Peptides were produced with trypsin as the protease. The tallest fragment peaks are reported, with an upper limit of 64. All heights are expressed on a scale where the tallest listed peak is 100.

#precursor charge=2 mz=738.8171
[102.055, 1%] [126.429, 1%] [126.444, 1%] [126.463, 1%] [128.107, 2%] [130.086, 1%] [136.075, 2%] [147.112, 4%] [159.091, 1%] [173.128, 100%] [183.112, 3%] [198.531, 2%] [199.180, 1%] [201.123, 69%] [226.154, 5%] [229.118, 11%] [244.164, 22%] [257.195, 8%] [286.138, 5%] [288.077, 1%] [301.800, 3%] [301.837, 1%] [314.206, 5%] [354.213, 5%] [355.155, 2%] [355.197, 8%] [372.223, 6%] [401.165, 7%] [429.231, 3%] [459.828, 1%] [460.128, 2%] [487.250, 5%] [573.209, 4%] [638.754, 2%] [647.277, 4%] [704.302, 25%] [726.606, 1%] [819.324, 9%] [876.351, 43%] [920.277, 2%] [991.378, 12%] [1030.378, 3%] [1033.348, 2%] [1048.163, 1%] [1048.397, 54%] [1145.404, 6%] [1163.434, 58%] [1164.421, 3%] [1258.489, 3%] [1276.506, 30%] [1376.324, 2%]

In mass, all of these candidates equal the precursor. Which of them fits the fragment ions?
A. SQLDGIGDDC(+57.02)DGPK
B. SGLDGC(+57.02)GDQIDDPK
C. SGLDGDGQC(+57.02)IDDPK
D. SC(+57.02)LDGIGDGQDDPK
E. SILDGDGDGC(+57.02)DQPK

Which one? E, SILDGDGDGC(+57.02)DQPK.

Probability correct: 99%
Fragment ions: 130.086 = y1-NH3 | 147.112 = y1 | 173.128 = a2 | 183.112 = b2-H2O | 201.123 = b2 | 226.154 = y2-H2O | 229.118 = internal-LD | 244.164 = y2 | 286.138 = internal-LDG | 314.206 = b3 | 354.213 = y3-H2O | 355.197 = y3-NH3 | 372.223 = y3 | 401.165 = y7-H2O++ | 429.231 = b4 | 487.250 = y4 | 573.209 = y11-H2O++ | 638.754 = y12++ | 647.277 = y5 | 704.302 = y6 | 819.324 = y7 | 876.351 = y8 | 991.378 = y9 | 1030.378 = y10-H2O | 1048.397 = y10 | 1145.404 = y11-H2O | 1163.434 = y11 | 1258.489 = y12-H2O | 1276.506 = y12